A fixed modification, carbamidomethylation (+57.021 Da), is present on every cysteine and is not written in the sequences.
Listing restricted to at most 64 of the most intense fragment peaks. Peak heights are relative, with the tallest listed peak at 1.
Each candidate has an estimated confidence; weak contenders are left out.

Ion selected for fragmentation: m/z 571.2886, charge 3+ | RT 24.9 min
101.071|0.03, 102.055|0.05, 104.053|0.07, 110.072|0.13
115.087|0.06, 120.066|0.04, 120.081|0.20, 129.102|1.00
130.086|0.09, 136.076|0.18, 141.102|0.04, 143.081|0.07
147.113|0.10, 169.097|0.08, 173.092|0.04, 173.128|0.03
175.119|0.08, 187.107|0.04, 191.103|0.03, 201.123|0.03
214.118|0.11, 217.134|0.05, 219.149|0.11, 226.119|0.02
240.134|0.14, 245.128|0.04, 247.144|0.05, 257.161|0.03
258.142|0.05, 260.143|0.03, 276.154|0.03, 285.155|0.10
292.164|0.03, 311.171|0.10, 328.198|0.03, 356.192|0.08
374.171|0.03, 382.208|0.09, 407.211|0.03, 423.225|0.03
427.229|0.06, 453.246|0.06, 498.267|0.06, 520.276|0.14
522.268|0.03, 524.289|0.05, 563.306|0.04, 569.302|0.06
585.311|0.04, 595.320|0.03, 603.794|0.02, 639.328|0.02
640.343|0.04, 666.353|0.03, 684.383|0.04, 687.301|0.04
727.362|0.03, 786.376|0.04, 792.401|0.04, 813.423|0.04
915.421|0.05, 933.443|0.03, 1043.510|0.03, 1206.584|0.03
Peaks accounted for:
m/z 102.055: E immonium
m/z 104.053: M immonium
m/z 110.072: H immonium
m/z 120.081: F immonium
m/z 129.102: y1-H2O
m/z 130.086: y1-NH3
m/z 136.076: Y immonium
m/z 147.113: y1
m/z 245.128: b4-NH3++
m/z 258.142: y2-H2O
m/z 260.143: b2
m/z 276.154: y2
m/z 374.171: PFE internal
m/z 407.211: b3
m/z 423.225: y3
m/z 520.276: y4
m/z 522.268: y8++
m/z 603.794: y9++
m/z 639.328: y5-H2O
m/z 786.376: y6
m/z 915.421: y7
m/z 1043.510: y8
m/z 1206.584: y9
Rank 1: MKFVYKEEHPFEK
Estimated confidence: almost certain
PTMs: none; Elemental formula: C81H118N18O21S; Calculated mass: 1710.8440 Da; Precursor mass error: +0.0 ppm; Cleavages seen: 10 of 12; Residues whose order the peaks leave open: M1-K2, E8-H9

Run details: The biological source of the sample is Homo sapiens. Recorded for this sample: material: peripheral blood mononuclear cells; treatment: inflammatory stimulation; extract: cytoplasmic protein fraction; method: Q Exactive, shotgun LC-MS/MS. Digestion enzyme: trypsin. Fragmentation type: HCD.